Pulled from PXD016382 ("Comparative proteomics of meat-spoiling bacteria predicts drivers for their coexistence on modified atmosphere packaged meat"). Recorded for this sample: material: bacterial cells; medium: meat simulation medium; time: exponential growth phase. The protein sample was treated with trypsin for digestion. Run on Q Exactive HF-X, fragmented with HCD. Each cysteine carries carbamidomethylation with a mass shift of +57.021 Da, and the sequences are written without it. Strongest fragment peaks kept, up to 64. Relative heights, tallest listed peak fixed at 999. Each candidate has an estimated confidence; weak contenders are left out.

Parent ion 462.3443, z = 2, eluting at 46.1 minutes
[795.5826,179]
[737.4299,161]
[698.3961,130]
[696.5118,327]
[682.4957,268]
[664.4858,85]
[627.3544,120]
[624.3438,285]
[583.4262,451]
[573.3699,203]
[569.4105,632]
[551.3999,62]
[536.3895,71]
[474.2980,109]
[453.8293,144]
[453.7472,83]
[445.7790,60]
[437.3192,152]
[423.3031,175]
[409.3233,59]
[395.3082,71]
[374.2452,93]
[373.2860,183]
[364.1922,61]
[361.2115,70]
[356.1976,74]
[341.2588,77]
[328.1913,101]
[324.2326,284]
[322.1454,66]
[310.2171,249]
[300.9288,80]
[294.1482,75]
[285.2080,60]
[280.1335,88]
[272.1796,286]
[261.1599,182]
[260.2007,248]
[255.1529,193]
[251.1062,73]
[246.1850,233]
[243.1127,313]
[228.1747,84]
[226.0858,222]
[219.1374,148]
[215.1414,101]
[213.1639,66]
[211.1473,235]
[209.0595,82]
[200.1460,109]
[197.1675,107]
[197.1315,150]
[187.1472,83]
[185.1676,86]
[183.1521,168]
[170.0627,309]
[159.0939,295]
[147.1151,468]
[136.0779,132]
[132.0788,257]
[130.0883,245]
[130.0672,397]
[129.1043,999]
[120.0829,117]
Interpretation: KVIPLLLK
How sure: high
Mods: none; Elemental formula: C46H86N10O9; Theoretical neutral mass: 922.6579 Da; Precursor mass error: +17.4 ppm; Explained intensity: 39%; Cleavages seen: 6 of 7; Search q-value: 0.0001; Observed mass: 922.674 Da
What each peak is:
129.1043 → y1-H2O
130.0883 → y1-NH3
147.1151 → y1
211.1473 → b2-NH3
228.1747 → b2
260.2007 → y2
310.2171 → internal-VIP
324.2326 → b3-NH3
341.2588 → b3
373.2860 → y3
423.3031 → internal-VIPL
437.3192 → internal-IPLL
453.8293 → precursor-NH3^2
551.3999 → b5
583.4262 → y5
664.4858 → b6
696.5118 → y6
795.5826 → y7